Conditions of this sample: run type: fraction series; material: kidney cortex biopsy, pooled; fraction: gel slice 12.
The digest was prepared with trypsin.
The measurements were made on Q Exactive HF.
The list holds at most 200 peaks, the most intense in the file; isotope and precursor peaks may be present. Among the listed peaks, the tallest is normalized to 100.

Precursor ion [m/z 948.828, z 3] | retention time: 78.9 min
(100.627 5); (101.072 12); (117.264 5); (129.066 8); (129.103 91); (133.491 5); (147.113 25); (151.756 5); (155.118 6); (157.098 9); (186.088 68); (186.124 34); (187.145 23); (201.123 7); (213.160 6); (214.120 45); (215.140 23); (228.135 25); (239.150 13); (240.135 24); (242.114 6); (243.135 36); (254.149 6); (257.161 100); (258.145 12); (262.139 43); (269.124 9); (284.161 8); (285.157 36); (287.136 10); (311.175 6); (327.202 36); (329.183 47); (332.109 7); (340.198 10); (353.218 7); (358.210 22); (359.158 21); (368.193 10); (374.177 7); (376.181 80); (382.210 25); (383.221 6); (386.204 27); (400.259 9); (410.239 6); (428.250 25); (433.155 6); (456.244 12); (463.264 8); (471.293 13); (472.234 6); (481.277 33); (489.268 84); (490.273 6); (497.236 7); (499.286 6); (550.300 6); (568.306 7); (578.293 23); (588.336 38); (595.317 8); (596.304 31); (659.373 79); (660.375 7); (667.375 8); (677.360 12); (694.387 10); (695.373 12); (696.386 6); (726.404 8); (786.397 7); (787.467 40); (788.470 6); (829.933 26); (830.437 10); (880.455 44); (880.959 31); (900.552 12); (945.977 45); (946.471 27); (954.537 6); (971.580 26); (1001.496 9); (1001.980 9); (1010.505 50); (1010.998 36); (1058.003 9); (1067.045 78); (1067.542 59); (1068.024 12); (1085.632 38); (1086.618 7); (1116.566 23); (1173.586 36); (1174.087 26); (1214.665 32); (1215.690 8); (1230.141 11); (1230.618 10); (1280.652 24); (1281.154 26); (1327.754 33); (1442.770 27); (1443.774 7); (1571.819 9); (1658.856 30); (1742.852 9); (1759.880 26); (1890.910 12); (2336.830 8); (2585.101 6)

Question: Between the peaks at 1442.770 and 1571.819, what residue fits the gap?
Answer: It works out to 129.049, which fits glutamate (E) (residue mass 129.043).

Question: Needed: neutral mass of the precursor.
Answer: 2843.462 Da, where the mass equals 3 times (m/z − 1.00728).

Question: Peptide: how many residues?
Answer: It has 27 residues.

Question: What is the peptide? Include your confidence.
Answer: GAGVTLNVLEMTSEDLENALKAVINDK
Confidence: 99%
Not ruled out: none close

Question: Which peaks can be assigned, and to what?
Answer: 257.16 is a4 | 129.10 is y1-H2O | 489.27 is y4 | 376.18 is y3 | 659.37 is y6 | 1067.05 is y19++ | 186.09 is b3 | 1067.54 is y19++ isotope | 1010.51 is y18++ | 329.18 is int(TLN) | 214.12 is int(NV) | 945.98 is y17++ | 880.46 is y16++ | 262.14 is y2 | 787.47 is y7 | 588.34 is y5 | 1085.63 is y10 | 243.14 is int(LE) | 285.16 is b4 | 1011.00 is y18++ isotope | 327.20 is int(LNV) | 1173.59 is y21++ | 186.12 is int(NV-CO) | 481.28 is b6-H2O | 1327.75 is y12 | 1214.67 is y11 | 880.96 is y16++ isotope | 596.30 is b7-NH3 | 1658.86 is y15 | 1442.77 is y13 | 386.20 is b5 | 946.47 is y17++ isotope | 1174.09 is y21++ isotope | 971.58 is y9 | 829.93 is y15++ | 1281.15 is y23++ isotope | 1759.88 is y16 | 228.14 is int(LN) | 428.25 is int(VTLN) | 147.11 is y1 | 1280.65 is y23++ | 240.14 is int(GVT-H2O) | 215.14 is int(TL) | 1116.57 is y20++ | 187.15 is int(TL-CO) | 358.21 is a5 | 359.16 is y3-NH3 | 471.29 is a6 | 900.55 is y8 | 695.37 is b8-NH3 | 456.24 is int(NVLE) | 258.15 is int(GVT) | 101.07 is a2 | 1230.14 is y22++ | 368.19 is b5-H2O | 830.44 is y15++ isotope | 694.39 is b8-H2O | 1742.85 is y16-NH3 | 1571.82 is y14 | 1001.50 is y18-H2O++ | 1001.98 is y18-NH3++ | 157.10 is int(GV) | 595.32 is b7-H2O | 129.07 is b2 | 332.11 is int(SED) | 201.12 is int(VT) | 374.18 is int(LEM) | 660.38 is y6 isotope | 1443.77 is y13 isotope | 499.29 is b6 | 788.47 is y7 isotope | 213.16 is int(VL) | 490.27 is y4 isotope | 954.54 is b10 | 472.23 is y4-NH3 | 433.16 is int(TSED)